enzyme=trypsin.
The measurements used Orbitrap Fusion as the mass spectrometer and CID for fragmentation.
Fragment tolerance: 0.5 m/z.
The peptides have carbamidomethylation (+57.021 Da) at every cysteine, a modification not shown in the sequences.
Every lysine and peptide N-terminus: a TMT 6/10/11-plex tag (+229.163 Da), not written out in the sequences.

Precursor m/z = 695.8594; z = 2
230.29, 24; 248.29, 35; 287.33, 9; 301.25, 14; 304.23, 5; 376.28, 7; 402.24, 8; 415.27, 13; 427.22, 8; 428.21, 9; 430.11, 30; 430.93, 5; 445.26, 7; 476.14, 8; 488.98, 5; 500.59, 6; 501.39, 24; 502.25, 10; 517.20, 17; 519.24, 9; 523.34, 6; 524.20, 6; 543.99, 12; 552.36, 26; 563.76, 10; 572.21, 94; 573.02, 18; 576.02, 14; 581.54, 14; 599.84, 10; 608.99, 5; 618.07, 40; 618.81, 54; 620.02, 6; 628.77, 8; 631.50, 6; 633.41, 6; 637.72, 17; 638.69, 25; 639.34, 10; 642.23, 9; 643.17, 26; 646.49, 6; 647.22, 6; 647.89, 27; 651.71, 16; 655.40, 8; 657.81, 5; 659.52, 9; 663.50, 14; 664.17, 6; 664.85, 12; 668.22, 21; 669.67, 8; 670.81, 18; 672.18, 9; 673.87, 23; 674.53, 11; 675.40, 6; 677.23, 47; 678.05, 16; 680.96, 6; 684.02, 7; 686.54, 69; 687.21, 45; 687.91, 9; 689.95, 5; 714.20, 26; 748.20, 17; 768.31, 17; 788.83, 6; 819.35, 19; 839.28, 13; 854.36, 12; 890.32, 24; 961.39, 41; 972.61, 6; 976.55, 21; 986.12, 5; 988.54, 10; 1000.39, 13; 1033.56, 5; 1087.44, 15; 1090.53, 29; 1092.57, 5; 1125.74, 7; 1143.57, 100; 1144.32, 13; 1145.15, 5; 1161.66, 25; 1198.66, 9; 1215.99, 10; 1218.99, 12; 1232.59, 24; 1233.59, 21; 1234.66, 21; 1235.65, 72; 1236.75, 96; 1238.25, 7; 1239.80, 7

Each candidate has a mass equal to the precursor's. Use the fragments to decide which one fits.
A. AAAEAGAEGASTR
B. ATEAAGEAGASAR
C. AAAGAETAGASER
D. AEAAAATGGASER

D, sequence AEAAAATGGASER. For the b and y ions, the match counts are 7 for A, 5 for B, 7 for C and 18 for D.

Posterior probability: 99%
Labelled peaks:
* 519.24 = y5
* 677.23 = y7
* 748.20 = y8
* 819.35 = y9
* 890.32 = y10
* 961.39 = y11
* 1090.53 = y12
* 301.25 = b1
* 430.11 = b2
* 572.21 = b4
* 643.17 = b5
* 714.20 = b6
* 1000.39 = b10
* 1087.44 = b11
* 854.36 = b8-H2O
* 402.24 = a2
* 686.54 = parent-H2O^2
* 430.93 = b2 iso1
* 573.02 = b4 iso1
* 678.05 = y7 iso1